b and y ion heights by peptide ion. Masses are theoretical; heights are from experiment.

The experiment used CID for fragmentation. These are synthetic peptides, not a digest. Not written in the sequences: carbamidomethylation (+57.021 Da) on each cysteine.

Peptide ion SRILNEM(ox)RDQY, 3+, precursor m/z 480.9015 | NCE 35
182.081 22 y1
244.140 2 b2
292.679 4 b5++
310.140 4 y2
357.224 9 b3
364.655 3 y5++
425.167 3 y3
429.177 8 y6++
430.718 10 b7++
508.769 5 b8++
566.282 10 b9++
581.268 7 y4
584.352 11 b5
599.282 1 y9++
630.312 100 b10++
713.394 3 b6
728.303 4 y5
857.346 1 y6

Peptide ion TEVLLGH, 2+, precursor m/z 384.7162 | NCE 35
156.077 1 y1
213.098 6 y2
231.098 58 b2
269.671 1 y5++
326.182 10 y3
330.166 17 b3
439.266 28 y4
443.250 5 b4
538.335 100 y5
556.334 2 b5
667.377 2 y6

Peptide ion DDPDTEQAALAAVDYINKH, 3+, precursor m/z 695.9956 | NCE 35
707.378 6 y13++
771.899 17 y14++
822.423 17 y15++
879.936 22 y16++
928.463 100 y17++

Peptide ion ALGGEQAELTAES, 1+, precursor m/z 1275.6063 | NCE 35
556.273 3 b6
627.310 5 b7
720.341 3 y7
756.352 17 b8
869.436 32 b9
970.484 27 b10
1041.521 38 b11
1091.485 5 y11
1170.564 100 b12
1204.569 3 y12

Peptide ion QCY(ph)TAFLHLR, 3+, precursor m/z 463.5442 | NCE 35
175.119 5 y1
213.135 10 y3++
269.677 13 y4++
288.203 10 y2
289.096 4 b2
343.211 29 y5++
378.729 26 y6++
425.262 27 y3
429.253 31 y7++
538.346 13 y4
551.215 100 b8++
607.757 2 b9++
630.783 6 y9++
633.174 1 b4
685.414 3 y5
704.211 2 b5
756.452 1 y6
851.279 2 b6

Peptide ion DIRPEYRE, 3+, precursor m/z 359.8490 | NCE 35
148.060 1 y1
193.113 1 b3++
229.118 7 b2
304.162 1 y2
306.161 1 b5++
347.164 6 y5++
385.219 2 b3
387.693 1 b6++
425.214 100 y6++
465.743 2 b7++
467.225 3 y3
482.272 3 b4

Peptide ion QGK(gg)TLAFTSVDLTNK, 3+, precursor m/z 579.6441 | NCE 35
186.087 1 b2
261.156 10 y2
321.682 1 b5++
345.195 5 y6++
357.201 7 b6++
362.203 19 y3
388.711 7 y7++
428.225 3 b3
430.735 37 b7++
439.235 40 y8++
475.287 21 y4
481.259 43 b8++
512.769 42 y9++
524.775 19 b9++
529.273 5 b4
548.288 11 y10++
590.314 96 y5
604.830 3 y11++
631.822 17 b11++
642.357 10 b5
655.354 3 y12++
688.364 9 b12++
689.383 77 y6
713.394 24 b6
738.888 12 b13++
776.415 100 y7
795.910 6 b14++
804.933 8 y14++
860.462 20 b7
877.463 45 y8
961.510 5 b8
1024.531 10 y9
1048.542 1 b9
1095.568 2 y10

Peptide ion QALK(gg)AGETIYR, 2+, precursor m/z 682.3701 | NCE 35
313.187 6 b3
338.182 22 y2
341.182 1 y5++
342.195 16 b6++
369.693 1 y6++
451.266 10 y3
526.280 22 y8++
552.314 28 y4
555.325 8 b4
582.822 45 y9++
595.314 4 b10++
618.341 10 y10++
626.362 10 b5
738.378 61 y6
809.415 100 y7
812.426 4 b7
913.474 2 b8
1026.558 4 b9
1051.553 13 y8
1164.637 5 y9
1189.621 4 b10

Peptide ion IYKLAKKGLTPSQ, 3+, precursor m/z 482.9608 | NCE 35
147.076 5 y1
234.108 2 y2
277.155 3 b2
331.161 6 y3
405.250 3 b3
423.284 2 b7++
432.209 3 y4
465.274 3 y9++
508.337 10 b9++
518.334 2 b4
521.816 4 y10++
558.861 16 b10++
585.864 28 y11++
589.371 2 b5
607.387 10 b11++
650.903 100 b12++
667.396 17 y12++

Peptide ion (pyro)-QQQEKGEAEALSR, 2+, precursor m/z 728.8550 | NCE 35
240.098 10 b2
262.151 5 y2
368.156 16 b3
375.235 5 y3
446.272 22 y4
480.759 15 y9++
497.199 13 b4
545.280 2 y10++
575.315 10 y5
609.310 3 y11++
625.294 2 b5
646.352 29 y6
682.315 4 b6
775.394 13 y7
811.358 9 b7
832.416 100 y8
882.395 2 b8
960.511 25 y9
1011.438 5 b9
1082.475 2 b10
1089.553 8 y10
1195.559 2 b11

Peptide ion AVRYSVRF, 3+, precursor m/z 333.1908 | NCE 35
166.086 2 y1
171.113 6 b2
211.132 1 y3++
245.642 1 b4++
254.648 5 y4++
289.158 6 b5++
322.187 6 y2
327.214 17 b3
414.230 100 y6++
416.743 7 b7++
421.256 10 y3
463.764 28 y7++
490.277 2 b4
508.288 4 y4

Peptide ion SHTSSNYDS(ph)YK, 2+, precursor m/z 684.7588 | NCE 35
225.098 85 b2
310.176 15 y2
326.146 28 b3
413.178 5 b4
477.174 17 y3
478.673 2 y7++
500.210 4 b5
522.190 1 y8++
572.713 2 y9++
592.201 15 y4
611.706 4 b10++
614.253 12 b6
641.243 16 y10++
755.265 10 y5
777.316 9 b7
869.308 11 y6
892.343 23 b8
956.340 18 y7
1043.372 63 y8
1059.342 3 b9
1144.419 100 y9
1222.405 3 b10